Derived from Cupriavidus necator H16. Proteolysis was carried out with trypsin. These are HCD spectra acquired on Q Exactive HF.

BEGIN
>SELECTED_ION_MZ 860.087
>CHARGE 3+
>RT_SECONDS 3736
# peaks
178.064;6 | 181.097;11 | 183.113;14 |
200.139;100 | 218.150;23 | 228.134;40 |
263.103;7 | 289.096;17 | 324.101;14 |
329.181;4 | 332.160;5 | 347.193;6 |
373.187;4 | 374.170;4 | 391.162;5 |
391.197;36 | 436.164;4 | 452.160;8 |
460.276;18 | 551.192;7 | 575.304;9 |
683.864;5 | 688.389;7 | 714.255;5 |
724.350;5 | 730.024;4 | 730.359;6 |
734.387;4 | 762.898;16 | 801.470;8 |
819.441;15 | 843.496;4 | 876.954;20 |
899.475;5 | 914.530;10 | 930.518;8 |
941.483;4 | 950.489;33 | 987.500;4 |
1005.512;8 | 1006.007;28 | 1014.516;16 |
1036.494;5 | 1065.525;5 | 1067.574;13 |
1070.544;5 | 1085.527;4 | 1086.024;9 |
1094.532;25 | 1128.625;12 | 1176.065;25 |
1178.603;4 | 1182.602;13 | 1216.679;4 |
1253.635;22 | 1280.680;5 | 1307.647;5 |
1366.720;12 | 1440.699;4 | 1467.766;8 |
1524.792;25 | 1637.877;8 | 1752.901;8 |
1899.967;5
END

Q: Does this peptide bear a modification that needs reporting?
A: Yes, modified as follows: carbamidomethylation on C4.

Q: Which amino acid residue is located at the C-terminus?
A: Lysine, written K.

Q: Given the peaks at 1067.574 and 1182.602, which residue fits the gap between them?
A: The peaks are 115.028 apart, matching aspartate (D) with residue mass 115.027.

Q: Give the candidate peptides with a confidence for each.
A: NLYC[+57.0215]QFDLGTLADHELLDLEAK (prob. 0.99)

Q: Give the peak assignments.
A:
m/z 200.139: a2
m/z 218.150: y2
m/z 228.134: b2
m/z 263.103: int(FD)
m/z 289.096: int(C[+57.0215]Q)
m/z 324.101: int(YC[+57.0215])
m/z 329.181: y3-18
m/z 347.193: y3
m/z 373.187: b3-18
m/z 374.170: b3-17
m/z 391.162: int(QFD)
m/z 391.197: b3
m/z 436.164: int(C[+57.0215]QF)
m/z 452.160: int(YC[+57.0215]Q)
m/z 460.276: y4
m/z 551.192: int(C[+57.0215]QFD)
m/z 575.304: y5
m/z 683.864: y12^2
m/z 688.389: y6
m/z 730.024: y19^3
m/z 730.359: y19^3+i
m/z 734.387: y13^2
m/z 762.898: y14^2
m/z 801.470: y7
m/z 819.441: y15^2
m/z 876.954: y16^2
m/z 930.518: y8
m/z 941.483: y17-18^2
m/z 950.489: y17^2
m/z 1005.512: y18-18^2
m/z 1006.007: y18-17^2
m/z 1014.516: y18^2
m/z 1067.574: y9
m/z 1085.527: y19-18^2
m/z 1086.024: y19-17^2
m/z 1094.532: y19^2
m/z 1176.065: y20^2
m/z 1182.602: y10
m/z 1253.635: y11
m/z 1366.720: y12
m/z 1467.766: y13
m/z 1524.792: y14
m/z 1637.877: y15
m/z 1752.901: y16
m/z 1899.967: y17